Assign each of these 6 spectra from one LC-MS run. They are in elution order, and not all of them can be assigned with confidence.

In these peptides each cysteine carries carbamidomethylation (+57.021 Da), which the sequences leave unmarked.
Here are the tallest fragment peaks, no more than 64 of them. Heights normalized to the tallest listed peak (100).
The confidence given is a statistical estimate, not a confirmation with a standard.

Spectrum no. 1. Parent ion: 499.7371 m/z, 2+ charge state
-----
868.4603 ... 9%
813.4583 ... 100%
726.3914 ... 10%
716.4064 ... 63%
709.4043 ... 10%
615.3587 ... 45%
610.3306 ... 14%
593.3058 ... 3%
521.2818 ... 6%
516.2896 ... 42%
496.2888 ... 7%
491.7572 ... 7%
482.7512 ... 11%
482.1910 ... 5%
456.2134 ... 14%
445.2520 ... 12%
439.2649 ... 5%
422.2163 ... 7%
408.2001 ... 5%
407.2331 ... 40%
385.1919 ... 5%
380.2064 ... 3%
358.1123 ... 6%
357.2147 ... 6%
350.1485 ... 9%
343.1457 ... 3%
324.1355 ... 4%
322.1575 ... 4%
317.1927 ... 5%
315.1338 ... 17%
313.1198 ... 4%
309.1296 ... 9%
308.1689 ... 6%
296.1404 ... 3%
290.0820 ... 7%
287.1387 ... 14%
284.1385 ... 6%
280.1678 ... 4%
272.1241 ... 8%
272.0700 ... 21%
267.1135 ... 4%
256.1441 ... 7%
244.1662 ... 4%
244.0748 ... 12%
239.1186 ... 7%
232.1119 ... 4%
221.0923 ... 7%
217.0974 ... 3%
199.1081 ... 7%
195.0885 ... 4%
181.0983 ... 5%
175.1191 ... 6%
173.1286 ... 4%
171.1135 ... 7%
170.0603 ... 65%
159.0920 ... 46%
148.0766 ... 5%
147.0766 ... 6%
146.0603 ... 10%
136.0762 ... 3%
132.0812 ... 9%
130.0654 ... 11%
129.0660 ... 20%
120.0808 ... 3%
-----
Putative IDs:
* ECVNGHLGL - 75%
What each peak is:
439.2649	y4+
496.2888	y5+
610.3306	y6+
709.4043	y7+
290.0820	b2+
171.1135	y2-H2O+
593.3058	y6-NH3+
272.0700	b2-H2O+

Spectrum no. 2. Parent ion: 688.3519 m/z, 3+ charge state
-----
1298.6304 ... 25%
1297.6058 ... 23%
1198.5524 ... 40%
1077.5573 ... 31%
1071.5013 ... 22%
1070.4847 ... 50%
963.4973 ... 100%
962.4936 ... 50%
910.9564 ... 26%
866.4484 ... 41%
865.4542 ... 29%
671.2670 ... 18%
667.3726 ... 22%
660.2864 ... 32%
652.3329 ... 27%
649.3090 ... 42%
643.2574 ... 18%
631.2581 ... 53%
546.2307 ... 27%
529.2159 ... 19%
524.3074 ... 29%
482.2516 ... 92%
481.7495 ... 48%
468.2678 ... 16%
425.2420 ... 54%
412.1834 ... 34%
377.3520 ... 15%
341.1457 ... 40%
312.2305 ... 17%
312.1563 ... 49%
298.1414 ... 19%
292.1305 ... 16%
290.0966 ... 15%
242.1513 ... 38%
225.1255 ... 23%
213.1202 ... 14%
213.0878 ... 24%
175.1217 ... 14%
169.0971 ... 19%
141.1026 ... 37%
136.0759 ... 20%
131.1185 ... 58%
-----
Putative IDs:
* LQPDVLVVQGCDAGGHGLAR via the M+1 peak - 90%
Modified residues: only the fixed ones
Calculated monoisotopic mass: 2061.0426 Da
Bonds covered: 6 of 19
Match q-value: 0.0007
Taxon: Aspergillus oryzae
Residues the ladder does not order: L1-Q2, P3-V7, G10-A13, G14-A19
What each peak is:
175.1217	y1+
667.3726	y7+
1070.4847	y11+
1198.5524	y12+
1297.6058	y13+
649.3090	y13++
910.9564	y18++
242.1513	b2+
225.1255	b2-NH3+
312.1563	int. PDV
312.2305	int. VLV
341.1457	int. QPD
425.2420	int. PDVL
524.3074	int. PDVLV

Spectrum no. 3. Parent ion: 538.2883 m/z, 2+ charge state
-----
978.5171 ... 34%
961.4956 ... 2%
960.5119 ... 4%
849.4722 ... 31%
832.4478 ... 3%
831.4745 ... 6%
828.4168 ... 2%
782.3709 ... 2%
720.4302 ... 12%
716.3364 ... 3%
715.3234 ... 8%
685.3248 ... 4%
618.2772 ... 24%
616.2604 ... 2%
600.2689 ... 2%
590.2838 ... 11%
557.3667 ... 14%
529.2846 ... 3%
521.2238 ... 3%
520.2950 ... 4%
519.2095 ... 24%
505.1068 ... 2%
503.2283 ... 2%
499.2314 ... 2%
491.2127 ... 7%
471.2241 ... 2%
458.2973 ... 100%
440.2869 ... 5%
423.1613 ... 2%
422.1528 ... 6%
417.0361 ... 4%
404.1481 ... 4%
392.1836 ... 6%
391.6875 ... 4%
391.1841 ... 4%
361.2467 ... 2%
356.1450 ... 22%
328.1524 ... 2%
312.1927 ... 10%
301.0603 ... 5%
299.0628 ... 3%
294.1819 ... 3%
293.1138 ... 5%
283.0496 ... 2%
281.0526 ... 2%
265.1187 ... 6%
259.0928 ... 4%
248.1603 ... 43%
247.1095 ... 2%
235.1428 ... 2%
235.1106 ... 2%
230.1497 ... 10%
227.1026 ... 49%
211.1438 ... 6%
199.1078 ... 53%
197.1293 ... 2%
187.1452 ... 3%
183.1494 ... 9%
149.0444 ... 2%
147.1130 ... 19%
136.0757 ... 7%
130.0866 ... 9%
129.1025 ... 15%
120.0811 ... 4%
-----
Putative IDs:
* PEEYVPITK - 99%
Modified residues: none
Calculated monoisotopic mass: 1074.5597 Da
Bonds covered: 8 of 8
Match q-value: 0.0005
Taxon: Aspergillus oryzae
Residues the ladder does not order: none
What each peak is:
147.1130	y1+
248.1603	y2+
361.2467	y3+
458.2973	y4+
557.3667	y5+
720.4302	y6+
849.4722	y7+
978.5171	y8+
227.1026	b2+
356.1450	b3+
519.2095	b4+
618.2772	b5+
715.3234	b6+
828.4168	b7+
129.1025	y1-H2O+
130.0866	y1-NH3+
230.1497	y2-H2O+
440.2869	y4-H2O+
832.4478	y7-NH3+
960.5119	y8-H2O+
961.4956	y8-NH3+
600.2689	b5-H2O+
199.1078	a2+
328.1524	a3+
491.2127	a4+
590.2838	a5+
529.2846	p-H2O++
183.1494	int. PI-CO
197.1293	int. VP
211.1438	int. PI
259.0928	int. EE
265.1187	int. EY-CO
293.1138	int. EY
294.1819	int. PIT-H2O
312.1927	int. PIT
392.1836	int. EYV
404.1481	int. EEY-H2O
422.1528	int. EEY
521.2238	int. EEYV
136.0757	immonium Y

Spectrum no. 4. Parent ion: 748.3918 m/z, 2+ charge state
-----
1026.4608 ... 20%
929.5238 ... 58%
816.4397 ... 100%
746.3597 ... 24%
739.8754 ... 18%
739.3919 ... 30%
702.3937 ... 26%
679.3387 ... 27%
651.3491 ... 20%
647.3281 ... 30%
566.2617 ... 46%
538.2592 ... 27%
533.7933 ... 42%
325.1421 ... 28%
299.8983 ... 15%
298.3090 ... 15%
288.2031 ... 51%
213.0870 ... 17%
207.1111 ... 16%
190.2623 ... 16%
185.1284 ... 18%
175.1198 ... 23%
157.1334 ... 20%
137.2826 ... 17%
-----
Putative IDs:
* LAEDHINWVEIR via the M+1 peak - 99%
Modified residues: none
Calculated monoisotopic mass: 1493.7627 Da
Bonds covered: 7 of 11
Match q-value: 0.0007
Taxon: Aspergillus oryzae
Residues the ladder does not order: L1-A2, E3-D4, W8-E10
What each peak is:
175.1198	y1+
288.2031	y2+
702.3937	y5+
816.4397	y6+
929.5238	y7+
533.7933	y8++
185.1284	b2+
566.2617	b5+
679.3387	b6+
157.1334	a2+
538.2592	a5+
651.3491	a6+

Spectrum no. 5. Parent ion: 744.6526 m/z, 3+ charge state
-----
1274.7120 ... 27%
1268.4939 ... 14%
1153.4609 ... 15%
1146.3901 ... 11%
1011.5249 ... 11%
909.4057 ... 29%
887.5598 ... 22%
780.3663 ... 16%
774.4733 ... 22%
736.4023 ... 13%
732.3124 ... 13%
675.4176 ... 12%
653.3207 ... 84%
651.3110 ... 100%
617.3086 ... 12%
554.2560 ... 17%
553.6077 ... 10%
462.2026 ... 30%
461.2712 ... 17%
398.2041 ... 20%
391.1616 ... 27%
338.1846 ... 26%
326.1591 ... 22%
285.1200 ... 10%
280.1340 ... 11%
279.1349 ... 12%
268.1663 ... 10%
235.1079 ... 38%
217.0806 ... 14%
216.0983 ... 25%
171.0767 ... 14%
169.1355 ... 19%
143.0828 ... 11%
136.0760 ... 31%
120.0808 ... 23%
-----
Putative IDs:
* DFQAPVASFDDEEEPSEYR via the M+1 peak - 99%
Modified residues: none
Calculated monoisotopic mass: 2229.9338 Da
Bonds covered: 9 of 18
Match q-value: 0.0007
Taxon: Aspergillus oryzae
Residues the ladder does not order: D1-Q3, P5-F9, D11-E12, S16-E17, Y18-R19
What each peak is:
338.1846	y2+
554.2560	y4+
651.3110	y5+
326.1591	y5++
780.3663	y6+
909.4057	y7+
1153.4609	y9+
1268.4939	y10+
391.1616	b3+
462.2026	b4+
235.1079	a2+
217.0806	int. SE
268.1663	int. APV
120.0808	immonium F
136.0760	immonium Y

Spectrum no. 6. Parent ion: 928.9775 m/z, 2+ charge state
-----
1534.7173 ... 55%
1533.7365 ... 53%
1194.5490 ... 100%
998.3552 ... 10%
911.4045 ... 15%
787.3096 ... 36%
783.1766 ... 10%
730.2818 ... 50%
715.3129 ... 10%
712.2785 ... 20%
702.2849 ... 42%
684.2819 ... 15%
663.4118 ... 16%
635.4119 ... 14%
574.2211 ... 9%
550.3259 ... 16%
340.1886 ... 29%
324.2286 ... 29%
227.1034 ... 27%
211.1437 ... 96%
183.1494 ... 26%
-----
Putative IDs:
* PLLPEIPGVNIDEYCK - 90%
Modified residues: only the fixed ones
Calculated monoisotopic mass: 1855.9390 Da
Bonds covered: 4 of 15
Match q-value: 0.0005
Taxon: Aspergillus oryzae
Residues the ladder does not order: P1-L2, P4-E5, P7-K16
What each peak is:
1194.5490	y10+
1533.7365	y13+
211.1437	b2+
324.2286	b3+
550.3259	b5+
663.4118	b6+
183.1494	a2+
635.4119	a6+
227.1034	int. PE
340.1886	int. LPE

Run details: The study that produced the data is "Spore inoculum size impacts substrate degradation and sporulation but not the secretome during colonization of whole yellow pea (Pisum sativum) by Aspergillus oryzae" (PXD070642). Species in the dataset: Lathyrus oleraceus and Aspergillus oryzae RIB40. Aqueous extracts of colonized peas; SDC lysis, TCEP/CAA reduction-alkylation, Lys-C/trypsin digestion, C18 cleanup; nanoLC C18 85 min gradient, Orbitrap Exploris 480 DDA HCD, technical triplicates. Conditions of this sample: material: aqueous extract of colonized pea; time: 7 days; medium: whole yellow pea (solid-state fermentation). The digest was prepared with trypsin. Mass spectrometer: Orbitrap Exploris 480.